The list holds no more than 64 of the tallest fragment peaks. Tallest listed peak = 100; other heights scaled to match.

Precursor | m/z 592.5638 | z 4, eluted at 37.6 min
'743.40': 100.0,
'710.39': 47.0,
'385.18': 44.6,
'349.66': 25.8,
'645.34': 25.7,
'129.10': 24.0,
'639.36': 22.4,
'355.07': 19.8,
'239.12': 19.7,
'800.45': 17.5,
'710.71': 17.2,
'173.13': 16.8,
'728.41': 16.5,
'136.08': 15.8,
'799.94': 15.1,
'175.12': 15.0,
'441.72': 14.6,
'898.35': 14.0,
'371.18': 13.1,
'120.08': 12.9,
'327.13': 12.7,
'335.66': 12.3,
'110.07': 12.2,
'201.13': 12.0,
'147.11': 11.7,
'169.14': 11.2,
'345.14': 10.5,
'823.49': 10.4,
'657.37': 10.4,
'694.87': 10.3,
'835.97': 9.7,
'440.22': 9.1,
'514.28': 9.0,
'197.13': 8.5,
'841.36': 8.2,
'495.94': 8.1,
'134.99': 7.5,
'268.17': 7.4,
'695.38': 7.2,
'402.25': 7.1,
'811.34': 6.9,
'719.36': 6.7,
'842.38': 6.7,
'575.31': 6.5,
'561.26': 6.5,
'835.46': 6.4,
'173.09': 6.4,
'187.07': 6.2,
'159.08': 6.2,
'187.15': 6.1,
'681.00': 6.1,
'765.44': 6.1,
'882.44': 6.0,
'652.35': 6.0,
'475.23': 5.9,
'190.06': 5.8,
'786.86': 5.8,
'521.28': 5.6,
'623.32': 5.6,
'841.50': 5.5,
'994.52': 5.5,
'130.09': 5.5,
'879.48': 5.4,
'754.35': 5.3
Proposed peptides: {"THHANHALPVYVFTRPTYSR": "strong, 90%"}
Mods: none
Molecular formula: C108H159N33O28
Mass error: +9.6 ppm
Share of listed intensity explained: 48%
Cleavages seen: 10 of 19
Organism: Homo sapiens
Measured neutral mass: 2366.226 Da
Matched peaks:
* 175.12 = y1+
* 623.32 = y5+
* 514.28 = y8++
* 645.34 = y10++
* 694.87 = y11++
* 743.40 = y12++
* 495.94 = y12+++
* 799.94 = y13++
* 835.46 = y14++
* 239.12 = b2+
* 561.26 = b5+
* 349.66 = b6++
* 385.18 = b7++
* 882.44 = b8+
* 441.72 = b8++
* 169.14 = PV-CO internal
* 197.13 = PV internal
* 110.07 = immonium H
* 120.08 = immonium F
* 136.08 = immonium Y
* 800.45 = y13++ M+1
* 835.97 = y14++ M+1

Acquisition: Derived from Homo sapiens. Peptides were produced with trypsin as the protease. Fragmentation method: HCD.